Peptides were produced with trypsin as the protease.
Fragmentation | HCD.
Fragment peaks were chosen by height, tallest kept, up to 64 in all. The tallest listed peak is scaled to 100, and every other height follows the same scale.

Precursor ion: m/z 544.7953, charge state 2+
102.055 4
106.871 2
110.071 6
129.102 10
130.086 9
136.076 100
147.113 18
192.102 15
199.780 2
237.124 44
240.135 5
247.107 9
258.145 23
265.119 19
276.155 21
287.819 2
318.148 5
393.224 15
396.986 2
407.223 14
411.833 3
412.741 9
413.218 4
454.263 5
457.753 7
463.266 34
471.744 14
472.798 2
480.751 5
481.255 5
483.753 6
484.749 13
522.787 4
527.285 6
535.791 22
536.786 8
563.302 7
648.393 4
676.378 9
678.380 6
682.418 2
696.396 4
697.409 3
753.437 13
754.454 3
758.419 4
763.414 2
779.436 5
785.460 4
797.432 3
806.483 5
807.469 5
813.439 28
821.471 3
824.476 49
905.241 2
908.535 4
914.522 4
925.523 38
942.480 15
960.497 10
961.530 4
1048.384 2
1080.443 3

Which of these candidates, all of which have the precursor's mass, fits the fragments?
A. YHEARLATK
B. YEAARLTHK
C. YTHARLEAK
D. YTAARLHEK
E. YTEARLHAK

The answer is D.

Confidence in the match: confident, 99%
Peak annotations:
y1: 147.11
y2: 276.16
y3: 413.22
y6: 753.44
y7: 824.48
y7++: 412.74
y8: 925.52
y8++: 463.27
b2: 265.12
b6: 676.38
b7: 813.44
b7++: 407.22
b8: 942.48
b8++: 471.74
y1-H2O: 129.10
y1-NH3: 130.09
y2-H2O: 258.15
y8-H2O++: 454.26
b2-H2O: 247.11
b3-H2O: 318.15
a2: 237.12
p-H2O++: 535.79
immonium E: 102.06
immonium H: 110.07
immonium Y: 136.08